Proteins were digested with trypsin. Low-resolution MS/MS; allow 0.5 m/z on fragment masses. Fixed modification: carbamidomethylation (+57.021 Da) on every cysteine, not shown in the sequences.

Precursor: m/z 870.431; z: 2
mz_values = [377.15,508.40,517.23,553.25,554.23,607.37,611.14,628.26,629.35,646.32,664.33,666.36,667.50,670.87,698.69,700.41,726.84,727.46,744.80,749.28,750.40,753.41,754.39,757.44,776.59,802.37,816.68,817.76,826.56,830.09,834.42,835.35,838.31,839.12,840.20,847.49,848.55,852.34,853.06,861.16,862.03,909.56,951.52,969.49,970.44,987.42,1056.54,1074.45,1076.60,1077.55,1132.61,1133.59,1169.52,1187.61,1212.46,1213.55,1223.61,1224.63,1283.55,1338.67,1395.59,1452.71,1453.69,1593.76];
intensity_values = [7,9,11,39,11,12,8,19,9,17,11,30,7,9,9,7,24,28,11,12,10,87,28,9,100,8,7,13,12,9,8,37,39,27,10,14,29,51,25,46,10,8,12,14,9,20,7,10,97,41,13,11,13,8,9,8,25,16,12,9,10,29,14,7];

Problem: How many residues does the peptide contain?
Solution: Length: 17 residues.

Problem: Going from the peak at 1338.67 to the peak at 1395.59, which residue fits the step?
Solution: Spacing 56.92 -> glycine (G), residue mass 57.02.

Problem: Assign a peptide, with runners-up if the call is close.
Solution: STVGGDM[Oxidation]PLLSLGGYEK (99%)

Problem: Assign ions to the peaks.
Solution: 517.23 b(6), 553.25 y(5), 554.23 y(5) M+1, 646.32 b(7)-H2O, 664.33 b(7), 666.36 y(6), 667.50 y(6) M+1, 726.84 y(14)++, 753.41 y(7), 754.39 y(7) M+1, 776.59 y(15)++, 861.16 p-H2O++, 969.49 b(10)-H2O, 970.44 b(10)-H2O M+1, 987.42 b(10), 1056.54 b(11)-H2O, 1074.45 b(11), 1076.60 y(10), 1077.55 y(10) M+1, 1169.52 b(12)-H2O, 1187.61 b(12), 1223.61 y(11), 1224.63 y(11) M+1, 1283.55 b(14)-H2O, 1338.67 y(12), 1395.59 y(13), 1452.71 y(14), 1453.69 y(14) M+1, 1593.76 b(16)